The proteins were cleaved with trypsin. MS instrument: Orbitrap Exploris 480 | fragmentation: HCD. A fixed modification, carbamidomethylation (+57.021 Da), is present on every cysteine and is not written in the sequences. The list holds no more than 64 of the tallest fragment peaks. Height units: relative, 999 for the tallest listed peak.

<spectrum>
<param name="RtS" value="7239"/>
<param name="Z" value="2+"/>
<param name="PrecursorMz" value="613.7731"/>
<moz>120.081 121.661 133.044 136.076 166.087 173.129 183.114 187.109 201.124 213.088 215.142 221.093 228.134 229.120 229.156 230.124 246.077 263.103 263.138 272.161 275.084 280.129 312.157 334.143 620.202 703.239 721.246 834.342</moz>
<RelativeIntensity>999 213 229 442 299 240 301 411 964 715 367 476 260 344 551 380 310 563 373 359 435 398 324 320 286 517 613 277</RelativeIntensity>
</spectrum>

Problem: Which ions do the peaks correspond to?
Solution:
166.09 y1+
280.13 y2+
275.08 b2+
620.20 b5+
721.25 b6+
834.34 b7+
263.10 y2-NH3+
703.24 b6-H2O+
120.08 Imm-F
133.04 Imm-C(cam)

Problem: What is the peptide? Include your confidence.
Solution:
* NCETDTIINF - very strong